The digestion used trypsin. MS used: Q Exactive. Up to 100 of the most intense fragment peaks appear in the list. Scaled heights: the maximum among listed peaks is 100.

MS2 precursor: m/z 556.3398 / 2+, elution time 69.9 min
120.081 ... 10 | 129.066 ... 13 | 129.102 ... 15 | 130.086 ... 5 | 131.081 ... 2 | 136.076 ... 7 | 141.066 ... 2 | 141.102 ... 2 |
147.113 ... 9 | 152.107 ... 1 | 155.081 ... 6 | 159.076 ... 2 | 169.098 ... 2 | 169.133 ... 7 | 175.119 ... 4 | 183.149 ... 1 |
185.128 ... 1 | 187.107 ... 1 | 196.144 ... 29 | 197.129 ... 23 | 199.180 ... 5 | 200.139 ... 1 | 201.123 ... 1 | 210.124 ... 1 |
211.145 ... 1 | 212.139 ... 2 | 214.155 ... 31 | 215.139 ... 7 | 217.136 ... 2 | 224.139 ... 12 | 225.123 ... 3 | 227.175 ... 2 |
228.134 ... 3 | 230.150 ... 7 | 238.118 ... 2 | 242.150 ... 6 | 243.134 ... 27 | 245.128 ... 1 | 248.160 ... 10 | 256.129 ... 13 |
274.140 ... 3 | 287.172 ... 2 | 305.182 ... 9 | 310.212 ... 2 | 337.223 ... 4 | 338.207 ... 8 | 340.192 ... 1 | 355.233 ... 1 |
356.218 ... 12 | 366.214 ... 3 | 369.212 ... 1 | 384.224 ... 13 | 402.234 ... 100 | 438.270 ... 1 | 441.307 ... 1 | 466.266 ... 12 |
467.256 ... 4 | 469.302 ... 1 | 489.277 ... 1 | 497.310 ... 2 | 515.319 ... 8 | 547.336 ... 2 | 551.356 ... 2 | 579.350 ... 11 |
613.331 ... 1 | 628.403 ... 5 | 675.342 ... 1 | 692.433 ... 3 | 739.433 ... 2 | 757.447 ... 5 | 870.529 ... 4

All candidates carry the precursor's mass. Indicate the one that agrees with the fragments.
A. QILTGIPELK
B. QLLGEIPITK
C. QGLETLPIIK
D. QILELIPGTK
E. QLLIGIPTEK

(D)
The number of matched b and y ions is 5 for A, 6 for B, 1 for C, 10 for D and 5 for E.

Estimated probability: 99%
Fragment ions:
ion	m/z
y1-H2O	129.102
y1-NH3	130.086
int. GT-CO	131.081
int. GT-H2O	141.066
y1	147.113
int. PG	155.081
int. GT	159.076
int. IP-CO	183.149
int. IL-CO	199.180
int. IP	211.145
a2	214.155
int. LE-CO	215.139
b2-H2O	224.139
b2-NH3	225.123
int. IL	227.175
y2-H2O	230.150
int. PGT-H2O	238.118
b2	242.150
int. LE	243.134
y2	248.160
int. PGT	256.129
y3-H2O	287.172
y3	305.182
b3-H2O	337.223
b3-NH3	338.207
b3	355.233
int. ILE	356.218
int. IPGT	369.212
y4-H2O	384.224
y4	402.234
b4-H2O	466.266
int. ILEL	469.302
y5-H2O	497.310
y5	515.319
precursor-H2O 2+	547.336
b5-H2O	579.350
y6	628.403
b6-H2O	692.433
y7-H2O	739.433
y7	757.447
y8	870.529